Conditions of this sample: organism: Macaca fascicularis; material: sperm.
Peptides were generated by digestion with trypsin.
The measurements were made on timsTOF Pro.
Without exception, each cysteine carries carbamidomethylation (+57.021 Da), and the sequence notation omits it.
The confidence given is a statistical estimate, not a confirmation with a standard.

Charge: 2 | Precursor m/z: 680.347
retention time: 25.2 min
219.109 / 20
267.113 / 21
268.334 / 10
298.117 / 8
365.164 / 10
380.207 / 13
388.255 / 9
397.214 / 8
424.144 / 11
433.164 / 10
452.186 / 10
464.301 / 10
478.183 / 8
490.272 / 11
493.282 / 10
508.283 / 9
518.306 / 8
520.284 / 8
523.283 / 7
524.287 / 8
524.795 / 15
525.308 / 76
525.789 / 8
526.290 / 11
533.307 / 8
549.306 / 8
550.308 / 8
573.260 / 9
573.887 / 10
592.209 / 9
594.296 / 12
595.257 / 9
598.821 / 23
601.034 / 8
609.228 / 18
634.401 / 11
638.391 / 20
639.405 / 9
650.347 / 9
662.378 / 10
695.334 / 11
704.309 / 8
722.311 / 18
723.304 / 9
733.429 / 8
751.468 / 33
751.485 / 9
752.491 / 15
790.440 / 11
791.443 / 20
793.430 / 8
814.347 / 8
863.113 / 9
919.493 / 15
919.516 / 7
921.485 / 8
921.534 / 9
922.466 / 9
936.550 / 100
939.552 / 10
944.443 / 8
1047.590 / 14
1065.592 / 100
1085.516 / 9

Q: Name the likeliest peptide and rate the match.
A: YMEGQILHLQK, 0.99

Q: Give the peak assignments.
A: 388.255 y3; 525.308 y4; 638.391 y5; 751.485 y6; 936.550 y8; 1065.592 y9; 533.307 y9++; 598.821 y10++; 424.144 b3; 609.228 b5; 722.311 b6; 1085.516 b9; 508.283 y4-NH3; 919.516 y8-NH3; 1047.590 y9-H2O; 524.287 y9-H2O++; 524.795 y9-NH3++; 592.209 b5-NH3; 704.309 b6-H2O; 267.113 a2